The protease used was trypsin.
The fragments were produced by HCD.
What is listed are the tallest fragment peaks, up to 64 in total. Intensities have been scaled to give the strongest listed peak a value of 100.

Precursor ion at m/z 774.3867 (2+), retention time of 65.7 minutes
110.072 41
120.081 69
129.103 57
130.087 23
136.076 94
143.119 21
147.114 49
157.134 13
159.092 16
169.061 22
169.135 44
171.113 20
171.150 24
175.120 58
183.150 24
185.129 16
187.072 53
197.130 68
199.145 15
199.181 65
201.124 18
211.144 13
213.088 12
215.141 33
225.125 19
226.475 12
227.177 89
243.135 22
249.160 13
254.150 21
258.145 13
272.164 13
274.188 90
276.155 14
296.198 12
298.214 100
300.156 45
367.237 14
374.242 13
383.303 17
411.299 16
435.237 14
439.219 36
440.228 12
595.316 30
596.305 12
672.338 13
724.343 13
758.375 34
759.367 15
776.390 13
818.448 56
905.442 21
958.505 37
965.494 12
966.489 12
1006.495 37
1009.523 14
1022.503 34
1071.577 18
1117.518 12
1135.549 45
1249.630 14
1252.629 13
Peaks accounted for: y1 (147.114); y2 (276.155); y3 (439.219); y5 (595.316); y6 (758.375); y7 (905.442); y8 (1006.495); y9 (1135.549); b2 (187.072); b3 (300.156); y1-H2O (129.103); y1-NH3 (130.087); y2-H2O (258.145); y9-H2O (1117.518); b2-H2O (169.061); a3 (272.164); F immonium (120.081); Y immonium (136.076)
Peptide candidates: {"EGLLETFYGVYEK": 0.99}
Modifications: none | Chemical formula: C73H106N14O23 | Error: +2.1 ppm | Share of listed intensity explained: 35% | Bonds covered: 10 of 12 | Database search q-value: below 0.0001 | Neutral mass: 1546.759 Da | Residues the ladder does not order: E1-G2, G9-V10
Likely co-fragmented peptide: LLALLGM[+15.9949]PFAENIK (2+), giving b2 (227.177); b3 (298.214); y3 (374.242); b4 (411.299); y7 (818.448); y9 (1022.503)